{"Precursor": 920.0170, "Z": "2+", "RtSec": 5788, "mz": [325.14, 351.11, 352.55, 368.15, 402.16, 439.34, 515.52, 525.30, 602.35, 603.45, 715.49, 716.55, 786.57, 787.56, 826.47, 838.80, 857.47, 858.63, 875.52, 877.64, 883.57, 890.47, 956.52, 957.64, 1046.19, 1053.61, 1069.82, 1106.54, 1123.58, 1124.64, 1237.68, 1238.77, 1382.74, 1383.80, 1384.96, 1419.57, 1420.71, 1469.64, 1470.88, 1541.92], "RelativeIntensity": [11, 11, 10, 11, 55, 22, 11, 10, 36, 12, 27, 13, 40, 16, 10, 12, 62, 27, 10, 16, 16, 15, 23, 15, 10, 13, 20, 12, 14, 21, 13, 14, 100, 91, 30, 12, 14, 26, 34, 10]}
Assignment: LGGAASPSELVAALSLPASK
Confidence: confident
Not ruled out: none close
Mods: none
Error: +2.5 ppm
Backbone bonds with an ion: 10 of 19
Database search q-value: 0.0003
Observed mass: 1838.019 Da
Residues whose order the peaks leave open: L1-A5, P7-E9, P17-K20
Ion assignments:
mz,ion
402.16,y4
439.34,b6-18
515.52,y5
602.35,y6
603.45,y6 M+1
715.49,y7
716.55,y7 M+1
786.57,y8
787.56,y8 M+1
857.47,y9
858.63,y9 M+1
883.57,b10
956.52,y10
957.64,y10 M+1
1053.61,b12
1069.82,y11
1106.54,b13-18
1124.64,b13
1237.68,b14
1382.74,y14
1383.80,y14 M+1
1469.64,y15

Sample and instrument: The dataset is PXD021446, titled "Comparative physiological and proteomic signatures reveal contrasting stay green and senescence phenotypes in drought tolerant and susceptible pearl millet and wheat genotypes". The study covers Triticum aestivum and [Pennisetum] glaucum subsp. monodii. Comparative physiological and proteomic study of drought stress responses in drought-tolerant and susceptible genotypes of pearl millet (843-22B, ICTP8203) and wheat (White Fife, TRI 5630). Roots, leaves and seeds were collected from well-watered control and drought-stressed plants with four biological replicates per condition to define stay-green and senescence proteome signatures. The sample: extract: total protein, SDS-PAGE pre-fractionated, in-gel tryptic digest. Digestion: trypsin. Spectra from LTQ Orbitrap Elite, fragmentation method CID. The fragment scans are low resolution (about ±0.5 m/z).